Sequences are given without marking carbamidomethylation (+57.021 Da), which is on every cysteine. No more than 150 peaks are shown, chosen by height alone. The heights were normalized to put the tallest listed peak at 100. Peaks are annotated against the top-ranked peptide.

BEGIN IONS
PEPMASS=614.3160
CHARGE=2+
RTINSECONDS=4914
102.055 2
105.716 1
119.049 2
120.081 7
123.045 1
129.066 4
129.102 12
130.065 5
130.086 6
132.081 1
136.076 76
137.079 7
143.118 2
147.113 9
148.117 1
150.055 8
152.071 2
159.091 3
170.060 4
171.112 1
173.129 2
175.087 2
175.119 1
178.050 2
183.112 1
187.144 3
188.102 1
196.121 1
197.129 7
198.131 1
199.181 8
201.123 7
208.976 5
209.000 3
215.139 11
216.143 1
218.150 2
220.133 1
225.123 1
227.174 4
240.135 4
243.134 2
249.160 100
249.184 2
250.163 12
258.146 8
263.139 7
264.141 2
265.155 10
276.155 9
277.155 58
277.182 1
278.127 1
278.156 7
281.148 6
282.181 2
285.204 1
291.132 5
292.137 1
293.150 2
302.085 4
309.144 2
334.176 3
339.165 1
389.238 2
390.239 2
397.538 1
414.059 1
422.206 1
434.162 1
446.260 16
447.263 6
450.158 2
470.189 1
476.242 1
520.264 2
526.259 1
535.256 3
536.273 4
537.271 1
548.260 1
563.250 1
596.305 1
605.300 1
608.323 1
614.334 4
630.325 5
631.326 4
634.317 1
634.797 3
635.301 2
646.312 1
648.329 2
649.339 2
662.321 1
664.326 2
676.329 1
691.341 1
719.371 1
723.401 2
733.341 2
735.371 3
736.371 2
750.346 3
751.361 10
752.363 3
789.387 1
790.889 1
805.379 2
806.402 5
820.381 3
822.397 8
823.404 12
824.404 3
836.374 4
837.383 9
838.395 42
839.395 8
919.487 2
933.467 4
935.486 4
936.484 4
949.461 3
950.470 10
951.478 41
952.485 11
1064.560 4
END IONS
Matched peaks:
147.113 → y1
276.155 → y2
389.238 → y3
446.260 → y4
664.326 → y5
751.361 → y6
838.395 → y7
951.478 → y8
476.242 → y8(2+)
1064.560 → y9
277.155 → b2
129.102 → y1-H2O
130.086 → y1-NH3
258.146 → y2-H2O
820.381 → y7-H2O
933.467 → y8-H2O
249.160 → a2
143.118 → int(GI-CO)
171.112 → int(GI)
173.129 → int(IS-CO)
183.112 → int(IS-H2O)
199.181 → int(LI-CO)
201.123 → int(IS)
215.139 → int(IE-CO)
225.123 → int(IE-H2O)
227.174 → int(LI)
243.134 → int(IE)
102.055 → immonium E
136.076 → immonium Y
159.091 → immonium W
137.079 → immonium Y+i
148.117 → y1+i
216.143 → int(IE-CO)+i
250.163 → a2+i
278.156 → b2+i
447.263 → y4+i
752.363 → y6+i
839.395 → y7+i
952.485 → y8+i
Candidate: YLISSW[+31.9898]GIEK
Match confidence: good, 90%
Formula: C57H86N12O18
Theoretical neutral mass: 1226.6183 Da
Mass error: -0.7 ppm
Share of listed intensity explained: 67%
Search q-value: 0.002
Precursor neutral mass: 1226.617 Da
Order taken from the database: none

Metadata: Sample organism: Arabidopsis thaliana. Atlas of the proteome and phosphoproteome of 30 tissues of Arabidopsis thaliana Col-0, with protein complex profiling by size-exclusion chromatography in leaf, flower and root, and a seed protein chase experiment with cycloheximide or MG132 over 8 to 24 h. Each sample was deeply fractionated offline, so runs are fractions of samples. Sample details: strain: Columbia-0; genotype: wild type. The peptides result from digestion with trypsin. Instrument and fragmentation method: Q Exactive HF, HCD.